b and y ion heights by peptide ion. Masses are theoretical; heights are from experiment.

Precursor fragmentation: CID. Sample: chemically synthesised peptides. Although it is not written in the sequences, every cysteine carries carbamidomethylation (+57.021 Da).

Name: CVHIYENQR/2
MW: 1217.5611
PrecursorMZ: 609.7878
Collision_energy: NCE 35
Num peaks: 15
260.106 2 b(2)
303.178 2 y(2)
397.165 36 b(3)
417.220 11 y(3)
480.238 100 y(7)(2+)
510.249 22 b(4)
529.773 3 y(8)(2+)
546.263 20 y(4)
673.313 7 b(5)
709.326 93 y(5)
802.355 7 b(6)
822.410 48 y(6)
916.398 2 b(7)
959.469 28 y(7)
1044.457 1 b(8)

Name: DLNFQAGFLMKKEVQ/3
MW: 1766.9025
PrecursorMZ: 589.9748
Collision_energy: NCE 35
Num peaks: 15
229.118 9 b(2)
343.161 5 b(3)
438.255 3 y(7)(2+)
490.230 5 b(4)
540.299 12 y(9)(2+)
575.818 10 y(10)(2+)
631.377 3 y(5)
639.847 17 y(11)(2+)
697.368 1 b(12)(2+)
713.382 56 y(12)(2+)
761.890 23 b(13)(2+)
762.418 42 y(6)
770.403 100 y(13)(2+)
811.424 4 b(14)(2+)
875.502 34 y(7)

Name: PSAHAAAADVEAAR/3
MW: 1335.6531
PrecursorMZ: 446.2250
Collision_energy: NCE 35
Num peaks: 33
175.119 12 y(1)
197.098 4 b(4)(2+)
223.622 1 y(4)(2+)
232.616 13 b(5)(2+)
246.156 10 y(2)
268.135 34 b(6)(2+)
273.156 11 y(5)(2+)
303.653 35 b(7)(2+)
317.193 55 y(3)
330.669 9 y(6)(2+)
339.172 32 b(8)(2+)
366.188 4 y(7)(2+)
393.188 10 b(4)
396.685 100 b(9)(2+)
401.706 3 y(8)(2+)
437.225 3 y(9)(2+)
464.225 6 b(5)
472.743 2 y(10)(2+)
510.741 20 b(11)(2+)
535.262 11 b(6)
545.304 35 y(5)
546.259 21 b(12)(2+)
576.791 4 y(12)(2+)
581.778 2 b(13)(2+)
606.299 15 b(7)
620.307 8 y(13)(2+)
660.331 43 y(6)
677.337 13 b(8)
731.368 18 y(7)
792.363 37 b(9)
802.405 13 y(8)
873.442 2 y(9)
891.432 5 b(10)

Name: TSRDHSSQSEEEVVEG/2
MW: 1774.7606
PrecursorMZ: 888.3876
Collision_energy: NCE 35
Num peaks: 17
460.215 3 b(4)
597.274 5 b(5)
622.761 5 b(11)(2+)
684.306 14 b(6)
687.282 33 b(12)(2+)
736.816 91 b(13)(2+)
771.338 3 b(7)
786.350 100 b(14)(2+)
794.348 2 y(14)(2+)
850.872 85 b(15)(2+)
899.397 6 b(8)
986.429 2 b(9)
1115.471 5 b(10)
1244.514 5 b(11)
1316.560 1 y(12)
1373.556 6 b(12)
1472.625 4 b(13)

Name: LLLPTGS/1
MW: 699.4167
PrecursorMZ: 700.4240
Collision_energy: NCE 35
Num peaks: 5
264.119 1 y(3)
361.172 100 y(4)
474.256 19 y(5)
538.360 3 b(5)
595.381 14 b(6)

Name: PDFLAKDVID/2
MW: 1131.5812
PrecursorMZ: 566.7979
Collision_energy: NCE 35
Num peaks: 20
213.087 20 b(2)
247.129 18 y(2)
295.163 5 y(5)(2+)
360.155 33 b(3)
394.203 11 b(7)(2+)
443.737 35 b(8)(2+)
461.224 6 y(4)
473.239 31 b(4)
500.279 58 b(9)(2+)
518.271 4 y(9)(2+)
544.277 80 b(5)
589.319 20 y(5)
660.356 55 y(6)
672.372 18 b(6)
773.440 31 y(7)
787.398 14 b(7)
886.467 100 b(8)
920.509 43 y(8)
999.551 23 b(9)
1035.536 7 y(9)

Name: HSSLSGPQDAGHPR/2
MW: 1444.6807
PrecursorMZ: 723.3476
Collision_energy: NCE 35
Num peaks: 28
225.098 14 b(2)
272.172 21 y(2)
312.130 4 b(3)
397.693 2 b(8)(2+)
409.231 6 y(3)
425.214 7 b(4)
466.252 9 y(4)
467.728 6 y(9)(2+)
511.244 2 y(10)(2+)
512.246 11 b(5)
537.289 100 y(5)
567.786 4 y(11)(2+)
569.268 11 b(6)
611.302 9 y(12)(2+)
652.316 9 y(6)
654.818 24 y(13)(2+)
794.379 5 b(8)
877.427 36 y(8)
909.406 75 b(9)
934.449 54 y(9)
980.443 5 b(10)
1021.481 67 y(10)
1037.465 8 b(11)
1134.565 27 y(11)
1174.524 34 b(12)
1221.597 56 y(12)
1271.576 2 b(13)
1308.629 18 y(13)

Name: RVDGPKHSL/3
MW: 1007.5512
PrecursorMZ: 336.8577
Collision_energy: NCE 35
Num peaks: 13
110.071 1 imm H
132.102 3 y(1)
219.134 12 y(2)
242.648 2 y(4)(2+)
263.143 3 b(5)(2+)
291.174 2 y(5)(2+)
319.685 100 y(6)(2+)
371.204 55 b(3)
395.720 14 b(7)(2+)
428.225 1 b(4)
439.236 25 b(8)(2+)
525.278 3 b(5)
653.373 5 b(6)